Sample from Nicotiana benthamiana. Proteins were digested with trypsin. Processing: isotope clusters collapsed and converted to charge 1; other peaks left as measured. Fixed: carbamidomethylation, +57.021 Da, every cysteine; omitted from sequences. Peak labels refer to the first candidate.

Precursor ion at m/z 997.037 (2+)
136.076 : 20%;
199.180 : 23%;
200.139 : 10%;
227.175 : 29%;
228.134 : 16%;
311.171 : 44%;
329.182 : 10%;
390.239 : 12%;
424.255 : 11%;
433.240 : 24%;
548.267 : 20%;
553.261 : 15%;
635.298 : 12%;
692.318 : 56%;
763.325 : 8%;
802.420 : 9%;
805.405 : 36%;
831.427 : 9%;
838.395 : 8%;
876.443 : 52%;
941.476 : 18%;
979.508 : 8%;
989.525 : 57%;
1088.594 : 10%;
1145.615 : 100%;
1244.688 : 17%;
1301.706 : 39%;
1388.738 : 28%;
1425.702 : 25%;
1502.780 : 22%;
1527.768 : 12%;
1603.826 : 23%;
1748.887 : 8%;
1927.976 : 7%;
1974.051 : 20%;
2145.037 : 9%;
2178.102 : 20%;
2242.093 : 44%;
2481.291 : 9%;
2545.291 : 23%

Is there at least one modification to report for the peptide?
Yes. Present: deamidation on N16.

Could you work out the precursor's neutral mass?
Applying (m/z − 1.00728) × 2 yields 1992.059 Da.

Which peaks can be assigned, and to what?
1145.615 y12; 989.525 y10; 692.318 y7; 876.443 y9; 1301.706 y14; 805.405 y8; 227.175 b2; 1388.738 y15; 433.240 y4; 1603.826 y17; 199.180 a2; 1502.780 y16; 548.267 y5; 136.076 immonium Y; 1244.688 y13; 635.298 y6; 390.239 b3; 1088.594 y11; 329.182 int. ALGS; 831.427 b8-17; 802.420 y17^2; 1748.887 y18-18

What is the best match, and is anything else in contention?
- LLYTNSGVGVLALGSN[Deamidated]GTQK (0.98)

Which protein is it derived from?
Topless-related protein 3-like isoform X1 (LOC104218047, A0A1U7VWG1, Nicotiana sylvestris), residues 773 to 792 (shared; other genes: 2).

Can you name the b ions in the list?
b2 and b3.